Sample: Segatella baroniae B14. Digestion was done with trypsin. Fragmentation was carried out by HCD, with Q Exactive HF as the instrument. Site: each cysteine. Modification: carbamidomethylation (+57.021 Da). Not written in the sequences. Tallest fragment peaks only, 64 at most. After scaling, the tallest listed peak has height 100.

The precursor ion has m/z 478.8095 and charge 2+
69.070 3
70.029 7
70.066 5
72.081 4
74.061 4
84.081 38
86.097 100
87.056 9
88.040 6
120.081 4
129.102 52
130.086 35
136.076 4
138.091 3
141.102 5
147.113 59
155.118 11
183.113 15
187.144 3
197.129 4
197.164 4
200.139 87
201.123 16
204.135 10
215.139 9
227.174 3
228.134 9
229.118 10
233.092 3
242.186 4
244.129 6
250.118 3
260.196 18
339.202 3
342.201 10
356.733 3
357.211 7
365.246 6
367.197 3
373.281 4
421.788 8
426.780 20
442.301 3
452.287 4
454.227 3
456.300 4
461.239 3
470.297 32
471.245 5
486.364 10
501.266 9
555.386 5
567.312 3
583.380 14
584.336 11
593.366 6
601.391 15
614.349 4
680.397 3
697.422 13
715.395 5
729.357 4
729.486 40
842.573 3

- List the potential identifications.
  {"NIKDLLIK": "99%"}

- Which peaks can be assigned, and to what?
  y1 at 147.113, y2 at 260.196, y3 at 373.281, y4 at 486.364, y5 at 601.391, y6 at 729.486, y6^2 at 365.246, y7 at 842.573, y7^2 at 421.788, b2 at 228.134, b5 at 584.336, b6 at 697.422, y1-18 at 129.102, y1-17 at 130.086, y2-18 at 242.186, y5-18 at 583.380, y6-17^2 at 356.733, b3-17 at 339.202, b4-17 at 454.227, b5-17 at 567.312, b6-17 at 680.397, a1 at 87.056, a2 at 200.139, precursor-17^2 at 470.297, internal-DL-28 at 201.123, internal-LL at 227.174, internal-DL at 229.118, internal-KD at 244.129, internal-DLL at 342.201, internal-IKD at 357.211, Imm-K-17 at 84.081, Imm-L/I at 86.097, Imm-D at 88.040

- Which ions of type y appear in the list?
  y1, y2, y3, y4, y5, y6 and y7.